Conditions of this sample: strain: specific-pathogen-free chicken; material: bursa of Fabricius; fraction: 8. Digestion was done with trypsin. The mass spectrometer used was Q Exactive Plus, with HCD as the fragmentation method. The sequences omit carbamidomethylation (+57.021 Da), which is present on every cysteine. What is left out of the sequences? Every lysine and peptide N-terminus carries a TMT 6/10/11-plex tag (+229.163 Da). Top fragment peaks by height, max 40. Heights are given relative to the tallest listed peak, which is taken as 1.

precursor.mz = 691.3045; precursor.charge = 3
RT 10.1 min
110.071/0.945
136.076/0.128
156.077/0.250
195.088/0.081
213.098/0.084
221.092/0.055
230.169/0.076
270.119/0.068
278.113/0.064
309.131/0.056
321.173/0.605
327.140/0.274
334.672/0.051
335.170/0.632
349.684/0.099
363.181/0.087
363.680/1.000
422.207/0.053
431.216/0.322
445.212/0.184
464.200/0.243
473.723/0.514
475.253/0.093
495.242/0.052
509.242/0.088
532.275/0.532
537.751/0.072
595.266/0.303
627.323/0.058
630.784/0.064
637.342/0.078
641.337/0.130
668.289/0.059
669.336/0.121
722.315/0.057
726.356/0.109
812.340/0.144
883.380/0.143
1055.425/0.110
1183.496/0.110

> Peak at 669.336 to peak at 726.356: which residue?
The gap equals 57.020 and corresponds to glycine (G), which has a residue mass of 57.021.

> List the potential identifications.
GMGGHGYGAGDAGSGFHGGGH 99%

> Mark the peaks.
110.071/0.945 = immonium H
136.076/0.128 = immonium Y
156.077/0.250 = y1
195.088/0.081 = y2-H2O
213.098/0.084 = y2
221.092/0.055 = internal GY
230.169/0.076 = intact tag
270.119/0.068 = y3
278.113/0.064 = internal GYG
309.131/0.056 = y4-H2O
321.173/0.605 = ?
327.140/0.274 = y4
334.672/0.051 = ?
335.170/0.632 = b5++
349.684/0.099 = ?
363.181/0.087 = ?
363.680/1.000 = b6++
422.207/0.053 = ?
431.216/0.322 = ?
445.212/0.184 = b7++
464.200/0.243 = y5
473.723/0.514 = b8++
475.253/0.093 = b3
495.242/0.052 = ?
509.242/0.088 = b9++
532.275/0.532 = b4
537.751/0.072 = b10++
595.266/0.303 = b11++
627.323/0.058 = ?
630.784/0.064 = b12++
637.342/0.078 = ?
641.337/0.130 = a5
668.289/0.059 = y7
669.336/0.121 = b5
722.315/0.057 = b15-H2O++
726.356/0.109 = b6
812.340/0.144 = y9
883.380/0.143 = y10
1055.425/0.110 = y12
1183.496/0.110 = y14

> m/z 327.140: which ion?
m/z 327.140 is identified as y4, representing the last 4 residues (GGGH), charge 1+.

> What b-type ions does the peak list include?
b3, b4, b5, b6, b7, b8, b9, b10, b11 and b12.

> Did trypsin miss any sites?
It has none.